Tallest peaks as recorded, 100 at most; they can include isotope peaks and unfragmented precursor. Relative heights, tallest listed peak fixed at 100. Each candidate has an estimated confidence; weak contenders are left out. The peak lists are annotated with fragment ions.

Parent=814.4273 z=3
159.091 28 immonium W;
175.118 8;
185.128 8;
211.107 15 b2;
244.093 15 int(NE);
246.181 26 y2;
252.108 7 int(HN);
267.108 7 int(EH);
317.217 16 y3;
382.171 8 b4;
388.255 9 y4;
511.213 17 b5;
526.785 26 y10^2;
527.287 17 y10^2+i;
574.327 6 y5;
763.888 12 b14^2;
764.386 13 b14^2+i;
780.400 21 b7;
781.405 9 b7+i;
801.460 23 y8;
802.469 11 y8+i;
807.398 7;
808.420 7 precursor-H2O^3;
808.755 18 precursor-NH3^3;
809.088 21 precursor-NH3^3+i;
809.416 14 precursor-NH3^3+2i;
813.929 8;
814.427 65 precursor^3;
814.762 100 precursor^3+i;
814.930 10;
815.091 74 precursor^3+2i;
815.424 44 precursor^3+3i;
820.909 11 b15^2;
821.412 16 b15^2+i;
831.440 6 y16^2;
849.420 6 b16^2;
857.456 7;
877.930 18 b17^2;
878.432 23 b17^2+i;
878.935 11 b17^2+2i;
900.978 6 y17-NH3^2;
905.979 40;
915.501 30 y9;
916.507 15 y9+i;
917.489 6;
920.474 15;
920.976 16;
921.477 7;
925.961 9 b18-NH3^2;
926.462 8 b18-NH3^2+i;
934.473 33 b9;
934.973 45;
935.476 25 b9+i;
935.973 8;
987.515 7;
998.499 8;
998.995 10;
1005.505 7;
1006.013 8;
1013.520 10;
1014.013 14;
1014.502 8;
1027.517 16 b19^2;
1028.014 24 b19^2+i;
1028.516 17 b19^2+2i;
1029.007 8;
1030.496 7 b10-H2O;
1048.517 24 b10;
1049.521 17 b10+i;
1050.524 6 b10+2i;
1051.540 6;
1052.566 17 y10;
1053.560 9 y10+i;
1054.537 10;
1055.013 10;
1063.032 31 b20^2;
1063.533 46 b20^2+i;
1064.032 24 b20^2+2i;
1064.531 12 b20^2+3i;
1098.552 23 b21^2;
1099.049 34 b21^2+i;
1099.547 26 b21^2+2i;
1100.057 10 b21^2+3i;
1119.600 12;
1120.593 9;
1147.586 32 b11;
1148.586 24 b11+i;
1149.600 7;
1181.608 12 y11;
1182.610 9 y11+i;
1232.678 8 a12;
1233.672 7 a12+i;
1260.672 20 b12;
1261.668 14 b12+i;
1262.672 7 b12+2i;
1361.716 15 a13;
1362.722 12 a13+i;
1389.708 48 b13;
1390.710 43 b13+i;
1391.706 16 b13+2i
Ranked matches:
1) IN(-nh3)GNEIRPGNVLEHNGGLWAAVK 0.65
2) INGN(-nh3)EIRPGNVLEHNGGLWAAVK 0.05
3) another sequence or form 0.30
Localization is not certain.
Observed mass: 2440.260 Da

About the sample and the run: The study covers Alteromonas macleodii and Ruegeria pomeroyi DSS-3. The protease here was trypsin. The experiment used Orbitrap Fusion as its mass spectrometer.